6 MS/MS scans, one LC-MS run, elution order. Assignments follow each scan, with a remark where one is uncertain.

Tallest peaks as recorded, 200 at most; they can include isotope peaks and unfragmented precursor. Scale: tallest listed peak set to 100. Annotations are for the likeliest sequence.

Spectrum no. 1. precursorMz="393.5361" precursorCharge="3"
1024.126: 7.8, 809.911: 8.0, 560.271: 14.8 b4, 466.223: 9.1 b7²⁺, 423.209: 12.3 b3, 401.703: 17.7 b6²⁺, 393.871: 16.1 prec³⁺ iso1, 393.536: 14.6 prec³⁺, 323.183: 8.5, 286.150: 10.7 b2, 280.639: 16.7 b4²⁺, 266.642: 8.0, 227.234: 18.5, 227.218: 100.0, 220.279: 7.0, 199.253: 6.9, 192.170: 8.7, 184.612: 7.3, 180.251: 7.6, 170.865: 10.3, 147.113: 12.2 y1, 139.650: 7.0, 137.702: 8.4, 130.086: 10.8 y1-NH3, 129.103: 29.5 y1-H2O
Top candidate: ERHHLEETK (0.95)
Matched intensity: 43% | From protein: Golgin subfamily B member 1 isoform X1 (golgb1, A0A8M2BC86) | Protein's organism: Danio rerio

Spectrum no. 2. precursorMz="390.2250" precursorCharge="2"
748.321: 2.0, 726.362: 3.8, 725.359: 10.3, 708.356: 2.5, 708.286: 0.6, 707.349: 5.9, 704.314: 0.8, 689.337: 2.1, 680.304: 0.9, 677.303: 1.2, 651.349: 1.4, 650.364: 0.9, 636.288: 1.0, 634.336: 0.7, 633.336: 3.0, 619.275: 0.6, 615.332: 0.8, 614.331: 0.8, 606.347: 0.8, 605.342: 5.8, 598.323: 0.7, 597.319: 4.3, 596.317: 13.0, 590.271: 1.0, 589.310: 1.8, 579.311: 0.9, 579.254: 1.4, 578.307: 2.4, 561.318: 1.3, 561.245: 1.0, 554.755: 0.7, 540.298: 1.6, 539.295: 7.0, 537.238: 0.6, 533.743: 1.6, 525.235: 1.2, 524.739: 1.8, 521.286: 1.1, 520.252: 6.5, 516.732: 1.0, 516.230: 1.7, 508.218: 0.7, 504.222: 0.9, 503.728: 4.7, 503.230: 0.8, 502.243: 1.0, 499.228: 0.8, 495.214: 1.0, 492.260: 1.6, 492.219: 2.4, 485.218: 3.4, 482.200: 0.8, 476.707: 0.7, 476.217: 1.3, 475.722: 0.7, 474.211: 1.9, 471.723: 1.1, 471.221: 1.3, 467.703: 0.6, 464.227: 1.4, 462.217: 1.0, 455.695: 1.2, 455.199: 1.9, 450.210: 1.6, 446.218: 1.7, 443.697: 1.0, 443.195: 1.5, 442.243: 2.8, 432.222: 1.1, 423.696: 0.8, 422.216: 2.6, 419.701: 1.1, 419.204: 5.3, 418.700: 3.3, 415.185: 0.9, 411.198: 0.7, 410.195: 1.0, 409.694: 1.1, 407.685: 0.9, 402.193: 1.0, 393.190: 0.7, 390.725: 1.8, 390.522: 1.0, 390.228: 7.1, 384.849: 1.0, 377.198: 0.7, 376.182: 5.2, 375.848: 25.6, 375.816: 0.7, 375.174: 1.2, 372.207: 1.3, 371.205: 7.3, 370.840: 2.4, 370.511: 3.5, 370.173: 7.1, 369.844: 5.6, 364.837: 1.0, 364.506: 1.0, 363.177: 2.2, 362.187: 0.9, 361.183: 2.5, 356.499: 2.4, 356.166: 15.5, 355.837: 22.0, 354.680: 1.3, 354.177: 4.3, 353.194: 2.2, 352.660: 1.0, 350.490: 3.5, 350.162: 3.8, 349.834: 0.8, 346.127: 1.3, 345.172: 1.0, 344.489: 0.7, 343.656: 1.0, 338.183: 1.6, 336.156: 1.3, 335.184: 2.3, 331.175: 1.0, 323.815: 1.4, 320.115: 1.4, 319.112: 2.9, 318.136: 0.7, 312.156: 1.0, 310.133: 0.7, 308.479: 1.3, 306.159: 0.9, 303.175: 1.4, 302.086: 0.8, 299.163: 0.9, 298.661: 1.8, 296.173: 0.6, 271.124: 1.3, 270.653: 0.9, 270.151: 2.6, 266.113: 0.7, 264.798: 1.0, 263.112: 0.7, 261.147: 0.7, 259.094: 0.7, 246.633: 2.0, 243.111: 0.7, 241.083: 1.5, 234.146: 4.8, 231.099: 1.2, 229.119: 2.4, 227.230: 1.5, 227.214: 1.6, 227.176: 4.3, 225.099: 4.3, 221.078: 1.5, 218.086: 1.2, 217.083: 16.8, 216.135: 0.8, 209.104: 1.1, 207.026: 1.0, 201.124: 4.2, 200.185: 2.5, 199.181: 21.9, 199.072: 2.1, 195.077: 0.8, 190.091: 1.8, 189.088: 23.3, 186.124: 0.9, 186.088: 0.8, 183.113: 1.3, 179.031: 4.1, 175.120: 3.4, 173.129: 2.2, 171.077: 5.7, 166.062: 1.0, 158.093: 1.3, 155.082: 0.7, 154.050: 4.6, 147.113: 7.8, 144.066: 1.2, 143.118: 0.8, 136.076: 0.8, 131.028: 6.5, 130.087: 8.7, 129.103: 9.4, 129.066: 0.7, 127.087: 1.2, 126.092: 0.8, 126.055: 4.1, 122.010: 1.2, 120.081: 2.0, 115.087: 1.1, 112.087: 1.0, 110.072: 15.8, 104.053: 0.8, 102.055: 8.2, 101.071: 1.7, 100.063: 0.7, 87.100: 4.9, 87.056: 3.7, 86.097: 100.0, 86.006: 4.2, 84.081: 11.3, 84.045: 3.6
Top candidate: not identified
A peptide near this m/z would explain some peaks: LLSEEGPAHSK, 3+, precursor 389.87. Ions: 147.113 = y1, 227.176 = b2, 234.146 = y2, 371.205 = y3, 442.243 = y4, 539.295 = y5, 596.317 = y6, 725.359 = y7, 726.362 = b7

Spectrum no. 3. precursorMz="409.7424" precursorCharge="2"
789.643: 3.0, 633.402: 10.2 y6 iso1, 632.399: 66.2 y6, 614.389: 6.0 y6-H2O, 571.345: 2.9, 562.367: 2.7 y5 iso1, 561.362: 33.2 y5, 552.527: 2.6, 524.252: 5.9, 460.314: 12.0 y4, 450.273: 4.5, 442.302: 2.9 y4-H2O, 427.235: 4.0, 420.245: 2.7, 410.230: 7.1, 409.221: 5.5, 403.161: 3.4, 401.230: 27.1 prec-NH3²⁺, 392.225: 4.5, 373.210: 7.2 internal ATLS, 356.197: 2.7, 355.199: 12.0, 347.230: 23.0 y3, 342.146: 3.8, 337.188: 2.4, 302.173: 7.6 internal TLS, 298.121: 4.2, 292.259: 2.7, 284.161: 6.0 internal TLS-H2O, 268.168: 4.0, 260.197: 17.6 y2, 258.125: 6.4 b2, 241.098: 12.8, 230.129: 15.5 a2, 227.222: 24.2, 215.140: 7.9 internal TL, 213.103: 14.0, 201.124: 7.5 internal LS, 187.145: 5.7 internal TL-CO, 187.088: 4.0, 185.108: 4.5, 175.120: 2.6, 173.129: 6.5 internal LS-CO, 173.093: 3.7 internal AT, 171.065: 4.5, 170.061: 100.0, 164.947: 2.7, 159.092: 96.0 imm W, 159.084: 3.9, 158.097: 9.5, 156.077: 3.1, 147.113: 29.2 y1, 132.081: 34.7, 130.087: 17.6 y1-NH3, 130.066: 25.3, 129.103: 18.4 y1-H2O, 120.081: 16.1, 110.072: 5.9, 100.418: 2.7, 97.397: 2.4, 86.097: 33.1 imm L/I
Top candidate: WATLSLK (0.98)
Matched intensity: 57% | From protein: Myoferlin (myofl, A0A8N7T5L8) | Protein's organism: Danio rerio

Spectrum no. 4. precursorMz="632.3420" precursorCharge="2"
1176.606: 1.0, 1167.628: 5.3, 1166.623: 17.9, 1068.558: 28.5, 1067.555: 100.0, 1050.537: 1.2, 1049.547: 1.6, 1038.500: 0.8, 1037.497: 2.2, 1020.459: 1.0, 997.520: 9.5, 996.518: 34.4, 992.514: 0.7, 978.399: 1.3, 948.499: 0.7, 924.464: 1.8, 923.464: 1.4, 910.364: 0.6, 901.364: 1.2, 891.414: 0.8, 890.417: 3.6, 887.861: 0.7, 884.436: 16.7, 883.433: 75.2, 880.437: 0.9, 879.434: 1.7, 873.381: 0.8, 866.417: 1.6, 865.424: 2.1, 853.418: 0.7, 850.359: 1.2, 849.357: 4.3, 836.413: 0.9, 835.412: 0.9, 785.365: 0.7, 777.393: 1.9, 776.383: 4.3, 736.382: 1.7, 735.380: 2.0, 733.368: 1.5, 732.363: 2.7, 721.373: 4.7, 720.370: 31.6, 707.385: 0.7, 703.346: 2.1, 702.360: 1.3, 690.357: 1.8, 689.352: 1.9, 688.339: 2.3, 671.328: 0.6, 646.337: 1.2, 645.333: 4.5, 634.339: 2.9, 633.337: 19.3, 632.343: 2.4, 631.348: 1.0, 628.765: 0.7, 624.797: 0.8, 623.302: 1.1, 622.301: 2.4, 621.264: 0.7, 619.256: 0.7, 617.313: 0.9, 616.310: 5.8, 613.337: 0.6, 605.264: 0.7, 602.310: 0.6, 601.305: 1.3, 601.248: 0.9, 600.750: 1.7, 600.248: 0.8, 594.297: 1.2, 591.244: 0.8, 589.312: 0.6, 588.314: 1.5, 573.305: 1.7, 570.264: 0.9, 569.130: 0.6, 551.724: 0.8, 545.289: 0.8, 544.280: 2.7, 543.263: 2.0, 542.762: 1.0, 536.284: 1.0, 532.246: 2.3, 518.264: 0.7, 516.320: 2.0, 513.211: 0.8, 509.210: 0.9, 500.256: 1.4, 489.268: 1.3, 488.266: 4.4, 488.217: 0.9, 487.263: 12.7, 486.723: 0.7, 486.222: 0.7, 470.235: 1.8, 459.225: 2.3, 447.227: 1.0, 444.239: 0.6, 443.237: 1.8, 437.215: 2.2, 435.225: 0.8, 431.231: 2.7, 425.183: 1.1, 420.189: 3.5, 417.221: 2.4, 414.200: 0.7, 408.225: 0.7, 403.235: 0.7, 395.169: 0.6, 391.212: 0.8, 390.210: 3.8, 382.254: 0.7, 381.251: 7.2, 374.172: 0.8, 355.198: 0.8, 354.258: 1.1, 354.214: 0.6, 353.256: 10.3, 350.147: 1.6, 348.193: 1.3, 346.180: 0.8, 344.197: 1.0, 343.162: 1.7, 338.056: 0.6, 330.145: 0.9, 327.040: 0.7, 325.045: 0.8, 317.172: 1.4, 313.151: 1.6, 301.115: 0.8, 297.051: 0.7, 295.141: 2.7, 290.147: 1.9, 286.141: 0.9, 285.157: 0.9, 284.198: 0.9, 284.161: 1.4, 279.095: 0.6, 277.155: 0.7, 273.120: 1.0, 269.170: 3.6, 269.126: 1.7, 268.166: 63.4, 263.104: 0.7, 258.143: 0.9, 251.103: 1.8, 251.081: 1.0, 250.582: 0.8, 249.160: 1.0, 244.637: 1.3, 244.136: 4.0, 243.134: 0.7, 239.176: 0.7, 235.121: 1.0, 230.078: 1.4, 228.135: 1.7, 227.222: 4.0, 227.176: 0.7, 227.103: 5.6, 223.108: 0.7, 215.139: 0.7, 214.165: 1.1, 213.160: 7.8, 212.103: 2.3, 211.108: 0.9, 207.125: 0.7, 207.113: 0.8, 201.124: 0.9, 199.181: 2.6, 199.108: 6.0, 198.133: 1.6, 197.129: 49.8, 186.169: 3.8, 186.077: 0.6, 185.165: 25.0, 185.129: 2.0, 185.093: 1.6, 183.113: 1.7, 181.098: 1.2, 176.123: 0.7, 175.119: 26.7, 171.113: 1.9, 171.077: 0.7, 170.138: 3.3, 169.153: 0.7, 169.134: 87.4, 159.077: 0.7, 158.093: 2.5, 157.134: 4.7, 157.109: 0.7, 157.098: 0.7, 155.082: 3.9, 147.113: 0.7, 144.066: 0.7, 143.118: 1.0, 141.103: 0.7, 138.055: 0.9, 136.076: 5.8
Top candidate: no reliable match

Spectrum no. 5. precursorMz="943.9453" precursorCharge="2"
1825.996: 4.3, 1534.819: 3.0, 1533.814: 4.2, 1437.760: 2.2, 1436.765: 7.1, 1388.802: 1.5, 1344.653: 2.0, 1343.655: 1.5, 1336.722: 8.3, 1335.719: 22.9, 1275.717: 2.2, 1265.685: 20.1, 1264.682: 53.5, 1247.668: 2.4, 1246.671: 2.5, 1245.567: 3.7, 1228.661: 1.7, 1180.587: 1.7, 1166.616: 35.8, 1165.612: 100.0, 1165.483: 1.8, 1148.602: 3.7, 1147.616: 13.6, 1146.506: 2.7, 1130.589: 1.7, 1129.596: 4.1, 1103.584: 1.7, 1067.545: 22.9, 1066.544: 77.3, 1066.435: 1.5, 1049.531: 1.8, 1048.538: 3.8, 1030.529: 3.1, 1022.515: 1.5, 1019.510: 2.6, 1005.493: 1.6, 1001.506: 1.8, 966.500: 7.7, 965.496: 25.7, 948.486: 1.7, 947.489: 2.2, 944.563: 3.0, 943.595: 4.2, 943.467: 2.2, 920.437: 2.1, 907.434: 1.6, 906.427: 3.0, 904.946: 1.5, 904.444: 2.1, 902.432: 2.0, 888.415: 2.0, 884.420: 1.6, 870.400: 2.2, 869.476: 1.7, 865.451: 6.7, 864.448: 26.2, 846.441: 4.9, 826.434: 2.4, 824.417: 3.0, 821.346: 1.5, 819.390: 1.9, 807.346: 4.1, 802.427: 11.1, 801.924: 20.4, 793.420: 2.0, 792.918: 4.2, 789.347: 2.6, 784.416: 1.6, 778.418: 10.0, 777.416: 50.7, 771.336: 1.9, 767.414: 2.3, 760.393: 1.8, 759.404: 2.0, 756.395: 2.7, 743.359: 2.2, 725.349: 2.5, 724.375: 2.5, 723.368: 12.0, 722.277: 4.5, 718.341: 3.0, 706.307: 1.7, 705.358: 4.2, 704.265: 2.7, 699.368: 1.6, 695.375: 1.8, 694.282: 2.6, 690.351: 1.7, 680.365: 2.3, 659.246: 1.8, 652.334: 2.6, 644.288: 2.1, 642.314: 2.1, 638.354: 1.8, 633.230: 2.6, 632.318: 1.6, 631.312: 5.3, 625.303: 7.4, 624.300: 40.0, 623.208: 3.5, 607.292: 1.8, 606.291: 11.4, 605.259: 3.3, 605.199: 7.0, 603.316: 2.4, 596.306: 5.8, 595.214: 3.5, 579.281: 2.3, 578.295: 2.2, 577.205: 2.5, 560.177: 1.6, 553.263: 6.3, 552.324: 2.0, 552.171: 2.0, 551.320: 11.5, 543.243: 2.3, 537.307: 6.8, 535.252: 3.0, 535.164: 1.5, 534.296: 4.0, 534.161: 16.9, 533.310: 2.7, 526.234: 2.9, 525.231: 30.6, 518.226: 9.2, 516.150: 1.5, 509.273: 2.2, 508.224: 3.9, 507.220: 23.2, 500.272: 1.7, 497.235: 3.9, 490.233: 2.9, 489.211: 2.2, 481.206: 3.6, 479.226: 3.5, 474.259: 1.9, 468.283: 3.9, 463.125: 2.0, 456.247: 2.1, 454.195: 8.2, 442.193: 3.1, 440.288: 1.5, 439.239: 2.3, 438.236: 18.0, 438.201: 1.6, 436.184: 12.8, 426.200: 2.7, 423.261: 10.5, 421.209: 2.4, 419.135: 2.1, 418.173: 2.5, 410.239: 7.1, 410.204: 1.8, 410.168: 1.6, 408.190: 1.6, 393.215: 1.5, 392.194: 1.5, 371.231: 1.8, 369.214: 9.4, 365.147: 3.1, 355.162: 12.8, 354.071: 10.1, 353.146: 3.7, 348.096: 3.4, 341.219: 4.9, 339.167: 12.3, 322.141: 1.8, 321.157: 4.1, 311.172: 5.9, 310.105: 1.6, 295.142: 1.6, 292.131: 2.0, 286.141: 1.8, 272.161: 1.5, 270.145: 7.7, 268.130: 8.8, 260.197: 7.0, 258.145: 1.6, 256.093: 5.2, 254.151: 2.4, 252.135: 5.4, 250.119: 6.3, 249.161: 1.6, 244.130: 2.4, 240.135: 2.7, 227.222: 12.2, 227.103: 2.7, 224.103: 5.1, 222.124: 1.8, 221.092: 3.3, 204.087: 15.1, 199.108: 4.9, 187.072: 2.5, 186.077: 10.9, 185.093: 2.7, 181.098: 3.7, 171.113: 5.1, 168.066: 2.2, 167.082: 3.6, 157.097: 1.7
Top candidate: no peptide assigned

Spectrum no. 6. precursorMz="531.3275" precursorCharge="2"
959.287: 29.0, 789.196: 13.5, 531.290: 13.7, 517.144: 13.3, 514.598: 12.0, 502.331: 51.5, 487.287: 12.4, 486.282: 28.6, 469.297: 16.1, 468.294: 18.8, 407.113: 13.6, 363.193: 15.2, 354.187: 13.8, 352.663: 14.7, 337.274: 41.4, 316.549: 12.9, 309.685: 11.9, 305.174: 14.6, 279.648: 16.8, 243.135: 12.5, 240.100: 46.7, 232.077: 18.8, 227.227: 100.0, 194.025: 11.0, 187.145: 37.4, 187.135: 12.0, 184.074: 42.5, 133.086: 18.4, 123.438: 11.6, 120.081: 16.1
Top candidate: no confident match

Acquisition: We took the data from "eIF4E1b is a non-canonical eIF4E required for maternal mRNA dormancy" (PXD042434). organism=Danio rerio. Proteolysis was carried out with trypsin. Precursors were fragmented using HCD.